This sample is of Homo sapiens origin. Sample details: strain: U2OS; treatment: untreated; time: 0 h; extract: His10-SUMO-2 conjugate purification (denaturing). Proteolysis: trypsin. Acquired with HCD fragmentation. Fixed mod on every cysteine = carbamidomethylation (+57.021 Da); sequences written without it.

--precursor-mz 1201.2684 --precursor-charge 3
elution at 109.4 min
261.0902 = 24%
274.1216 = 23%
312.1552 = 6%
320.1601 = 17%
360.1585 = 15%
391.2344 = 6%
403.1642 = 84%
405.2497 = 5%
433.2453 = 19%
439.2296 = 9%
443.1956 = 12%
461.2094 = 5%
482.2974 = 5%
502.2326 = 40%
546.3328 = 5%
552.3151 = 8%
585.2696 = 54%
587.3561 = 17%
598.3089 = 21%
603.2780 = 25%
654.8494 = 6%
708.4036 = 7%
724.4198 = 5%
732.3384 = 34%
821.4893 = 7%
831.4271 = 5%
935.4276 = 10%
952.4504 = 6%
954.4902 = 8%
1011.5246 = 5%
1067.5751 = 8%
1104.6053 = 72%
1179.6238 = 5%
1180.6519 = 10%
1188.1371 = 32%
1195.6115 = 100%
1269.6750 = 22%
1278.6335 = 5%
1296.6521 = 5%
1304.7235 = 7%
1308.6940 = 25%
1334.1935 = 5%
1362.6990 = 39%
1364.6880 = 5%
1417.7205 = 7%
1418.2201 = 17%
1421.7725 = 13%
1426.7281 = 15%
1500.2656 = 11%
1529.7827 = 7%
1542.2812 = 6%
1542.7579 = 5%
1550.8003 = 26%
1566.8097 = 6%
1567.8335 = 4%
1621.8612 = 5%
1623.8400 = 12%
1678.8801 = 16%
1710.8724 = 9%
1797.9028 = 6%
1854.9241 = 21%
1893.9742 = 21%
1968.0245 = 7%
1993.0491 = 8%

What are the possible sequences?
(+43.01)-VMEVTFQGEYPATLVSQGAEIIPSGTEHPVFPK
Assignment confidence: 99%

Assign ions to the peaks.
391.23 y3
587.36 y5
724.42 y6
1011.52 y9
1195.61 y11
598.31 y11^2
1308.69 y12
654.85 y12^2
1421.77 y13
1621.86 y15
1678.88 y16
1893.97 y18
1993.05 y19
1188.14 y23^2
1269.68 y24^2
1334.19 y25^2
1362.70 y26^2
1426.73 y27^2
1500.27 y28^2
274.12 b2
403.16 b3
502.23 b4
603.28 b5
935.43 b8
831.43 y16-NH3^2
1179.62 y23-NH3^2
1417.72 y27-H2O^2
1418.22 y27-NH3^2
1542.28 y29-NH3^2
585.27 b5-H2O
732.34 b6-H2O
261.09 int(ME)
360.16 int(MEV)
461.21 int(MEVT)
482.30 int(PATLV)

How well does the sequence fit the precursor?
From the calculated m/z, 1201.2676, an error of +0.6 ppm follows.

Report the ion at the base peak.
The peak at m/z 1195.6115 is y11: the last 11 residues (PSGTEHPVFPK), charge 1+.

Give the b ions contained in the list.
b2, b3, b4, b5 and b8.